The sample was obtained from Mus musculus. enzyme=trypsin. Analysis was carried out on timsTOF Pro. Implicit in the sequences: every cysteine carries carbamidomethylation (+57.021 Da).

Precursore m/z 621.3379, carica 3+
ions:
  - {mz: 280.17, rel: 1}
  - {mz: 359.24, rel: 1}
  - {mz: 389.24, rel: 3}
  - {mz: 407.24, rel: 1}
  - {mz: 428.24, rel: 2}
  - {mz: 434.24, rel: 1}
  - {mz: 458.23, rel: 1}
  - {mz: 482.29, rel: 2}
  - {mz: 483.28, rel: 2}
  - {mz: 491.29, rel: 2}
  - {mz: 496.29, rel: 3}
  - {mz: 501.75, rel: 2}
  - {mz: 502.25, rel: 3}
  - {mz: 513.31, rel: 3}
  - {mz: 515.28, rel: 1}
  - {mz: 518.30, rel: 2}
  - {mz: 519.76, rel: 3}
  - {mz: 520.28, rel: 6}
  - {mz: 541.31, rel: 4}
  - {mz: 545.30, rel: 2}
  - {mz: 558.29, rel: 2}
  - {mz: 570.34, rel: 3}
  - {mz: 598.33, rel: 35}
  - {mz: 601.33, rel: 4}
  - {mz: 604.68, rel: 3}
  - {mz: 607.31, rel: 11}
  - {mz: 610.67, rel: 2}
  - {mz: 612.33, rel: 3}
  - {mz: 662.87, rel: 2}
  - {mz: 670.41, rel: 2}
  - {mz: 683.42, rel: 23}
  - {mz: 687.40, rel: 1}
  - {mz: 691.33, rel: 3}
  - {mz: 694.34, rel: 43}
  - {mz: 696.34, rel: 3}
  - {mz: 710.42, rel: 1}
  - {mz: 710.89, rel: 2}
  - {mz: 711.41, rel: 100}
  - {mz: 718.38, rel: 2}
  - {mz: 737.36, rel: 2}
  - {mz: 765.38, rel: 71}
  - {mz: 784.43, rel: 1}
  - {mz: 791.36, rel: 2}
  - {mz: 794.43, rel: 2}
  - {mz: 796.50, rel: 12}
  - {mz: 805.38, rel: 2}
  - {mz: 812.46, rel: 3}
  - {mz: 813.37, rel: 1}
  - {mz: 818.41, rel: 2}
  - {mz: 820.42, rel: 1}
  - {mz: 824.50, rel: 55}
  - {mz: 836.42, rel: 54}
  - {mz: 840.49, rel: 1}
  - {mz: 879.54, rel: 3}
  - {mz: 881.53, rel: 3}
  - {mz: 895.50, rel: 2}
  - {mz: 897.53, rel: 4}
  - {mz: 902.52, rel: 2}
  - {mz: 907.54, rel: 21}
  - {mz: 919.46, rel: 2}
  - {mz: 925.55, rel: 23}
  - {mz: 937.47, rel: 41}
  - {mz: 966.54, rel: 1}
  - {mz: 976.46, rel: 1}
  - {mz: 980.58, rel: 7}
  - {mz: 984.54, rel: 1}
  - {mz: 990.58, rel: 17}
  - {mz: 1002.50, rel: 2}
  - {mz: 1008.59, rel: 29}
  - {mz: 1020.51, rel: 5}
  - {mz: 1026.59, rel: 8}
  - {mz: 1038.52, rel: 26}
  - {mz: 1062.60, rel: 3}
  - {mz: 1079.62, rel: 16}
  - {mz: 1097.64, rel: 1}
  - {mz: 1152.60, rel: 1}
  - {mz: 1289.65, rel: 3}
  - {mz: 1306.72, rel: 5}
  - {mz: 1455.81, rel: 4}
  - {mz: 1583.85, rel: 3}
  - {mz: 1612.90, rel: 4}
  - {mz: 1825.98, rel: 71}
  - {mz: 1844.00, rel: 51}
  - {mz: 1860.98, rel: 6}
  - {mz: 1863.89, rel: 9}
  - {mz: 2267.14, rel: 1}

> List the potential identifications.
1) VRDGLGILTTAASSMLEK	almost certain

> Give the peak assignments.
* 389.24 = y3
* 513.31 = a5
* 519.76 = y10²⁺
* 520.28 = y4
* 541.31 = b5
* 598.33 = b6
* 607.31 = y5
* 662.87 = b14-H2O²⁺
* 683.42 = a7
* 694.34 = y6
* 711.41 = b7
* 765.38 = y7
* 796.50 = a8
* 818.41 = y8-H2O
* 824.50 = b8
* 836.42 = y8
* 907.54 = b9-H2O
* 919.46 = y9-H2O
* 925.55 = b9
* 937.47 = y9
* 1008.59 = b10-H2O
* 1020.51 = y10-H2O
* 1026.59 = b10
* 1038.52 = y10
* 1079.62 = b11-H2O
* 1097.64 = b11

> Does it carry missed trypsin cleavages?
1; cleavage was missed after R2.

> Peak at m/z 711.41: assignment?
The ion observed at m/z 711.41 is b7. It represents the first 7 residues (VRDGLGI), charge 1+.

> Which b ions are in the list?
b5, b6, b7, b8, b9, b10 and b11.

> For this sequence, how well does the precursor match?
The computed m/z is 621.3399; the error is therefore -3.2 ppm.